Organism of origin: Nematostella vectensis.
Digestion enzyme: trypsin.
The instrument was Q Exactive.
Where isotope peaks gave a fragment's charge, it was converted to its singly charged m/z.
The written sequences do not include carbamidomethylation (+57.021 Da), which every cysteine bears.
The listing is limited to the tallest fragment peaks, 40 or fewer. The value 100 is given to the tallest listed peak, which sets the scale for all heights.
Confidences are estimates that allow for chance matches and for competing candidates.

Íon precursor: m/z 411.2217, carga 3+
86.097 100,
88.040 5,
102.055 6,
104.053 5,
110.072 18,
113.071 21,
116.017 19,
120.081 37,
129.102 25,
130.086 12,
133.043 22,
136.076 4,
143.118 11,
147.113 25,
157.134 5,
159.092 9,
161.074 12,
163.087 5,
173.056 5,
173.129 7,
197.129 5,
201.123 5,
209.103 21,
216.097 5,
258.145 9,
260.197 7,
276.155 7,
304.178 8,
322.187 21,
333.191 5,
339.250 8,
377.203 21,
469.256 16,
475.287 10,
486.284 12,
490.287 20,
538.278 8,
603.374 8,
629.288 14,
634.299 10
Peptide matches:
1) HAIFCLLTEK [99%]
PTMs: only the fixed ones
Elemental formula: C56H90N14O15S
Calculated mass: 1230.6431 Da
Share of listed intensity explained: 68%
Neutral mass: 1230.643 Da
What each peak is:
- 86.097: L/I immonium
- 102.055: E immonium
- 110.072: H immonium
- 120.081: F immonium
- 129.102: y1-18
- 130.086: y1-17
- 133.043: C(cam) immonium
- 147.113: y1
- 209.103: b2
- 258.145: y2-18
- 276.155: y2
- 304.178: b3-18
- 322.187: b3
- 377.203: y3
- 469.256: b4
- 490.287: y4
- 603.374: y5
- 629.288: b5